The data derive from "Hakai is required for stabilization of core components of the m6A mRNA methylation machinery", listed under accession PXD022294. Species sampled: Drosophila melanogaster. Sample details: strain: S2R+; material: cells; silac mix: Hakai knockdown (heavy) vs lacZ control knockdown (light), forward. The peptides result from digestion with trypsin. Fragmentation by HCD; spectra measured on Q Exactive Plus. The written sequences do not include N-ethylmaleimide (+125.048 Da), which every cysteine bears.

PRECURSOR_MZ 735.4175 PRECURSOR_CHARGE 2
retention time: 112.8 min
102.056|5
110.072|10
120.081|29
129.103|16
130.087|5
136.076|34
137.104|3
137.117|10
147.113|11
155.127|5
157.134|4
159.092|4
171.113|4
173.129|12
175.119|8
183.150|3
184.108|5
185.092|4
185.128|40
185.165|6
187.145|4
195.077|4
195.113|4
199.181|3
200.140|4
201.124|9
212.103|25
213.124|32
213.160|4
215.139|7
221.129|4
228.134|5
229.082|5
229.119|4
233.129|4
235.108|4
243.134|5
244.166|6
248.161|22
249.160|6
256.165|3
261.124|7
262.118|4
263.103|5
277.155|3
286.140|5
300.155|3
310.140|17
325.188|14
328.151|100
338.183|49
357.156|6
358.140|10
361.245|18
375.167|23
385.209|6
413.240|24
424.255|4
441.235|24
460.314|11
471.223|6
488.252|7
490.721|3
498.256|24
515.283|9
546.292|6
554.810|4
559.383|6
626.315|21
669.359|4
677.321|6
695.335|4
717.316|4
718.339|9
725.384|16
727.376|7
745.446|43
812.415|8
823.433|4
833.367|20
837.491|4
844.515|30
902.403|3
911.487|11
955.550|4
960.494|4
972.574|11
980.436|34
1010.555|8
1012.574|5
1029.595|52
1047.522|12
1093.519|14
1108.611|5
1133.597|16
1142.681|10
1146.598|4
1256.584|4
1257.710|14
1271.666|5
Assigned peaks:
m/z 147.11: y1
m/z 248.16: y2
m/z 361.25: y3
m/z 460.31: y4
m/z 559.38: y5
m/z 745.45: y7
m/z 844.52: y8
m/z 972.57: y9
m/z 1029.60: y10
m/z 1142.68: y11
m/z 1257.71: y12
m/z 213.12: b2
m/z 328.15: b3
m/z 441.24: b4
m/z 498.26: b5
m/z 626.32: b6
m/z 725.38: b7
m/z 129.10: y1-H2O
m/z 130.09: y1-NH3
m/z 955.55: y9-NH3
m/z 1012.57: y10-NH3
m/z 195.11: b2-H2O
m/z 310.14: b3-H2O
m/z 185.13: a2
m/z 300.16: a3
m/z 413.24: a4
m/z 171.11: int. LG
m/z 185.17: int. VI-CO
m/z 187.15: int. IT-CO
m/z 200.14: int. QV-CO
m/z 201.12: int. DL-CO
m/z 213.16: int. VI
m/z 215.14: int. IT
m/z 228.13: int. QV
m/z 229.12: int. DL
m/z 286.14: int. DLG
m/z 385.21: int. VGEV
m/z 102.06: imm. E
Sequence: [Delta:H(2)C(2)]-VSDLGQVGEVVITK
Confidence: 0.90
Close rivals: -
Share of listed intensity explained: 53% | Bond coverage: 11 of 13 | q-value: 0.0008 | Taxon: Drosophila melanogaster | Precursor neutral mass: 1468.820 Da